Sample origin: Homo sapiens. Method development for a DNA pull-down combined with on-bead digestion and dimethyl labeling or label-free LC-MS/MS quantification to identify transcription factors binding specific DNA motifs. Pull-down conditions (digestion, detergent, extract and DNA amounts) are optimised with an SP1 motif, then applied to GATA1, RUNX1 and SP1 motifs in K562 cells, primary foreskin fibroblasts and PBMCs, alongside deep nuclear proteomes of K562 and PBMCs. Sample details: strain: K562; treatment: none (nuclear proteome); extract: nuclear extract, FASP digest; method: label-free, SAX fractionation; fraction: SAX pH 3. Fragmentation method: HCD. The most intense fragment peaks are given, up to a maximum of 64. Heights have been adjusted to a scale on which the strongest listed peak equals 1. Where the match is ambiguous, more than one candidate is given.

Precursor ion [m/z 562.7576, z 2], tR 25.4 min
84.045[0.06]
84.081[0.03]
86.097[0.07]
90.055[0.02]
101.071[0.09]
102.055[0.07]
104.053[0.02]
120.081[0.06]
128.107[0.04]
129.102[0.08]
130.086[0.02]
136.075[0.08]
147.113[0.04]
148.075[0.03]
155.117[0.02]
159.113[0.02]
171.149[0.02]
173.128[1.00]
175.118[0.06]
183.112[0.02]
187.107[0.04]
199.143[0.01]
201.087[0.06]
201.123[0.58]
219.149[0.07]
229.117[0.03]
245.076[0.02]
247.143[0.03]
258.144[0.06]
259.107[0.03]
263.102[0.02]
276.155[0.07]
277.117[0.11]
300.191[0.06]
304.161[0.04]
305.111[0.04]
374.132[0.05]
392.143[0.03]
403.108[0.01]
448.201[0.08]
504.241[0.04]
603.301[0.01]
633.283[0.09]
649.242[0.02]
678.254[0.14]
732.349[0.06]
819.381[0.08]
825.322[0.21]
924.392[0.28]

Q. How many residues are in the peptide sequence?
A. It contains 10 residues.

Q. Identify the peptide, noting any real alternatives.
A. TVVFDDGDEK - 0.99

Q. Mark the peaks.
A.
immonium E-H2O: 84.045
immonium K-NH3: 84.081
immonium E: 102.055
immonium F: 120.081
y1-H2O: 129.102
y1-NH3: 130.086
y1: 147.113
int(VV-CO): 171.149
a2: 173.128
b2-H2O: 183.112
int(VV): 199.143
b2: 201.123
int(VF-CO): 219.149
int(DE): 245.076
int(VF): 247.143
y2-H2O: 258.144
int(FD): 263.102
y2: 276.155
b3: 300.191
int(DDGD): 403.108
y4: 448.201
y6: 678.254
y7: 825.322
y8: 924.392

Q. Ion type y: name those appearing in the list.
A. y1, y2, y4, y6, y7 and y8.